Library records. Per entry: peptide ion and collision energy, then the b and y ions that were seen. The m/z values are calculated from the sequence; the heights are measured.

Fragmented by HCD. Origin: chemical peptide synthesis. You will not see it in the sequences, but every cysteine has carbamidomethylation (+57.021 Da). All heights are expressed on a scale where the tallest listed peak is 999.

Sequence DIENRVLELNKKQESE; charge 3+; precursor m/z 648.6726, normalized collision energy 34
148.060	999 "y1+",
229.118	629 "b2+",
235.092	699 "y2+",
314.656	220 "b5++",
358.161	60 "b3+",
364.135	40 "y3+",
364.190	70 "b6++",
374.695	80 "y6++",
420.732	50 "b7++",
431.717	120 "y7++",
485.254	90 "b8++",
488.259	280 "y8++",
492.194	70 "y4+",
552.780	70 "y9++",
620.289	440 "y5+",
628.305	420 "b5+",
726.912	80 "b12++",
727.373	430 "b6+",
748.384	260 "y6+",
790.941	130 "b13++",
793.928	250 "y13++",
840.457	360 "b7+",
855.463	200 "b14++",
858.450	739 "y14++",
862.427	270 "y7+",
898.979	90 "b15++",
969.500	699 "b8+",
975.511	110 "y8+",
1082.584	130 "b9+",
1104.553	70 "y9+",
1196.627	60 "b10+",
1324.722	40 "b11+"

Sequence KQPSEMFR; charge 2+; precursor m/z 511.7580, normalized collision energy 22
175.119	20 "y1+",
257.161	120 "b2+",
322.187	20 "y2+",
383.681	30 "y6++",
447.711	90 "y7++",
453.228	30 "y3+",
669.302	20 "y5+",
766.355	999 "y6+",
894.414	150 "y7+"

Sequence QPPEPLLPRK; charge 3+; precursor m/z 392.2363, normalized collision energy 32
147.113	40 "y1+",
200.637	60 "y3++",
257.179	20 "y4++",
303.214	30 "y2+",
323.171	10 "b3+",
362.247	440 "y6++",
400.267	999 "y3+",
452.214	10 "b4+",
475.295	50 "y8++",
513.351	519 "y4+",
523.821	20 "y9++",
626.435	250 "y5+",
723.488	709 "y6+",
852.530	40 "y7+",
949.583	20 "y8+"

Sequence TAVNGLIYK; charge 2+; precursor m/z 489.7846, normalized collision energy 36
147.113	240 "y1+",
173.092	999 "b2+",
272.160	30 "b3+",
310.176	679 "y2+",
423.260	280 "y3+",
536.344	40 "y4+",
593.366	170 "y5+",
707.409	310 "y6+",
806.477	190 "y7+",
877.514	40 "y8+"

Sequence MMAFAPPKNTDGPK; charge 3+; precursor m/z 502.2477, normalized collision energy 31
147.113	60 "y1+",
244.166	30 "y2+",
263.088	120 "b2+",
301.187	190 "y3+",
334.125	40 "b3+",
428.730	80 "y8++",
477.256	999 "y9++",
512.775	180 "y10++",
517.262	20 "y5+",
545.265	10 "b10++",
586.309	90 "y11++",
621.828	490 "y12++",
631.305	60 "y6+",
687.348	240 "y13++",
759.400	40 "y7+",
856.452	190 "y8+",
953.505	340 "y9+",
1024.542	50 "y10+"

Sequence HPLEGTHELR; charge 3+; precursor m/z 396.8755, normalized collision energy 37
175.119	939 "y1+",
235.119	420 "b2+",
277.656	410 "y4++",
288.203	999 "y2+",
328.180	50 "y5++",
348.203	60 "b3+",
356.690	80 "y6++",
417.246	709 "y3+",
477.754	50 "y8++",
534.267	60 "b5+",
554.305	450 "y4+",
655.352	140 "y5+",
712.374	719 "y6+",
841.416	829 "y7+",
954.500	509 "y8+"

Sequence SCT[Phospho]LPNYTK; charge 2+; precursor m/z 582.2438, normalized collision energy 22
147.113	70 "y1+",
248.070	400 "b2+",
248.160	110 "y2+",
311.663	30 "y5++",
411.224	60 "y3+",
429.084	140 "b3+",
525.267	30 "y4+",
538.728	120 "y8++",
542.168	110 "b4+",
622.320	999 "y5+",
735.404	210 "y6+",
916.418	270 "y7+"

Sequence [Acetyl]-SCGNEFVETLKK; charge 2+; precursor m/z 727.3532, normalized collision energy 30
147.113	919 "y1+",
275.208	599 "y2+",
388.292	260 "y3+",
461.145	420 "b4+",
489.340	549 "y4+",
582.817	230 "y10++",
590.188	969 "b5+",
618.382	679 "y5+",
662.832	909 "y11++",
717.451	679 "y6+",
737.256	210 "b6+",
864.519	999 "y7+",
993.562	629 "y8+",
1107.604	460 "y9+",
1164.626	889 "y10+"

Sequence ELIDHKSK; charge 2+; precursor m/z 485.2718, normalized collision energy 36
147.113	729 "y1+",
234.145	509 "y2+",
243.134	529 "b2+",
250.153	180 "y4++",
307.666	110 "y5++",
362.240	579 "y3+",
364.208	100 "y6++",
420.751	50 "y7++",
499.299	999 "y4+",
614.326	929 "y5+",
727.410	689 "y6+",
736.399	30 "b6+",
823.431	120 "b7+",
840.494	70 "y7+"

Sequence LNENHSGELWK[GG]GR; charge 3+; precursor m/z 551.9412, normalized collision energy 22
175.119	30 "y1+",
228.134	200 "b2+",
232.140	240 "y2+",
237.643	30 "y3++",
330.682	320 "y4++",
357.177	30 "b3+",
387.224	260 "y5++",
441.191	150 "b8++",
474.278	509 "y3+",
497.733	190 "b9++",
523.773	60 "y8++",
590.773	160 "b10++",
592.302	60 "y9++",
608.279	30 "b5+",
649.323	140 "y10++",
660.358	619 "y4+",
695.311	30 "b6+",
711.842	230 "b11++",
713.845	739 "y11++",
752.332	20 "b7+",
770.866	999 "y12++",
773.442	110 "y5+",
881.375	330 "b8+",
994.459	300 "b9+",
1180.538	40 "b10+"